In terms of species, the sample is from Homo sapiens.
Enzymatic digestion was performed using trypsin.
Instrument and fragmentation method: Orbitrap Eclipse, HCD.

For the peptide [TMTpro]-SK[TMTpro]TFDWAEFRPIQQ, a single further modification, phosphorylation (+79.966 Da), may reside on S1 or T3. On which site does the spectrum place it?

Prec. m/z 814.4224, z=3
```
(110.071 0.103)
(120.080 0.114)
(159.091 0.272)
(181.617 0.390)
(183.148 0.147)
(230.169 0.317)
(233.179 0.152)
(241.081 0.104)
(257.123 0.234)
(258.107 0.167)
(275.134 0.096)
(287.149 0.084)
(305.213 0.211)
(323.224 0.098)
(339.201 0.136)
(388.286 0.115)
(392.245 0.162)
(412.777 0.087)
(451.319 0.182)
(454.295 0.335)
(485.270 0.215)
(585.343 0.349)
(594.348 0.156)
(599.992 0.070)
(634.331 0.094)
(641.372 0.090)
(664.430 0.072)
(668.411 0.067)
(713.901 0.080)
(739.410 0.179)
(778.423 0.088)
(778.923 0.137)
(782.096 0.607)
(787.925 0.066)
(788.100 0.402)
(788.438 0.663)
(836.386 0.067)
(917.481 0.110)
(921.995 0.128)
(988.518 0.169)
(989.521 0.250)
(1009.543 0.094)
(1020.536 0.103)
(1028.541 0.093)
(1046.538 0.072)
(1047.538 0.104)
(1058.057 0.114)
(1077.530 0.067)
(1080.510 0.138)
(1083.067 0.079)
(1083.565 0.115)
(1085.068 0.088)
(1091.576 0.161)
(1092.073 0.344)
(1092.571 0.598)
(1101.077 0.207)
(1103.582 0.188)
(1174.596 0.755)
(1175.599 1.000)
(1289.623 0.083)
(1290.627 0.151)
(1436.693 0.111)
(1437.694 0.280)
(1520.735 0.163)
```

A fit to b1 at 392.245 and b2++ at 412.777 is obtained with T3 and not with S1. site: T3 | peptide: [TMTpro]-SK[TMTpro]T[Phospho]FDWAEFRPIQQ.

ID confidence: firm
Peak assignments: imm F 120.080, imm W 159.091, y2-H2O 257.123, y2-NH3 258.107, y2 275.134, cleaved tag 305.213, int PIQ 339.201, b1 392.245, b2++ 412.777, b3-H3PO4++ 454.295, y4 485.270, b5-H3PO4++ 585.343, b5++ 634.331, y5 641.372, b7-H3PO4++ 713.901, b8-H3PO4++ 778.423, b8-H3PO4++ M+1 778.923, y6 788.438, y7 917.481, y8 988.518, y9 1174.596, y9 M+1 1175.599, y10 1289.623, y11 1436.693